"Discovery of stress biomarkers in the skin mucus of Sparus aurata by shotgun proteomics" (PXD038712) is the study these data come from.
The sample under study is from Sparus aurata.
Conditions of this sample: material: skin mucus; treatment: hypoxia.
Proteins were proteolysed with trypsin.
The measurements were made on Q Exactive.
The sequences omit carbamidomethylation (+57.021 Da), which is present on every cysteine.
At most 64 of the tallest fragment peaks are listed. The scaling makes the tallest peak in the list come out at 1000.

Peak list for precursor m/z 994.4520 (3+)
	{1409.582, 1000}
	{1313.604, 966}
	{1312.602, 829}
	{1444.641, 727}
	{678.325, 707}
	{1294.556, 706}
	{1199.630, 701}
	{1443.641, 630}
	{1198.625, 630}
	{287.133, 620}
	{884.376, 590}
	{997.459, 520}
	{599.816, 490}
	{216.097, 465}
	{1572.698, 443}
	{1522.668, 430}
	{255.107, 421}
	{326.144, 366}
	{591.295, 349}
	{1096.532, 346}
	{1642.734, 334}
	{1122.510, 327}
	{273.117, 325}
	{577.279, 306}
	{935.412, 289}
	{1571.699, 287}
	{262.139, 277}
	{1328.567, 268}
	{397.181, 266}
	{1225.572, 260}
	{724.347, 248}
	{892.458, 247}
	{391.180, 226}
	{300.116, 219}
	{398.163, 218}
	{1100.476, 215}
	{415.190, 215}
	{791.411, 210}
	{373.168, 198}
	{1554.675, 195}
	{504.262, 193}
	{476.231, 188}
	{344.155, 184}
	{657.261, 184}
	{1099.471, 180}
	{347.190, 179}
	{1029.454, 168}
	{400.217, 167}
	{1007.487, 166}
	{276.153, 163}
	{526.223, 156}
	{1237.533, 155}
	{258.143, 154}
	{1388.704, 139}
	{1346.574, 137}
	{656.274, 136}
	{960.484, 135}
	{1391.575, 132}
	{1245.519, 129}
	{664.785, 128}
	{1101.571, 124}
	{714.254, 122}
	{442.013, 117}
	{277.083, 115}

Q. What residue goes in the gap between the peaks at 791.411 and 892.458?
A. Between the peaks lies a gap of 101.047, matching threonine (T), for which the residue mass is 101.048.

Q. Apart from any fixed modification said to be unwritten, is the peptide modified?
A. No, there is none to report.

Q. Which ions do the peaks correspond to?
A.
262.139 → y2+ +DK
391.180 → y3+ +E
504.262 → y4+ +L
591.295 → y5+ +S
678.325 → y6+ +S
791.411 → y7+ +L
892.458 → y8+ +T
1007.487 → y9+ +D
1122.510 → y10+ +D
1237.533 → y11+ +D
1294.556 → y12+ +G
1409.582 → y13+ +D
1522.668 → y14+ +L
216.097 → b2+ +SQ
287.133 → b3+ +A
400.217 → b4+ +L
1029.454 → b10+
1245.519 → b12+ +SE
1346.574 → b13+ +T
373.168 → y3-H2O+
1391.575 → y13-H2O+
1328.567 → b13-H2O+

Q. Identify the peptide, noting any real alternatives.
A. SQALGNQNSESETLLDGDDDTLSSLEDK [confident, 99%]

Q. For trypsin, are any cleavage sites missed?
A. There are none.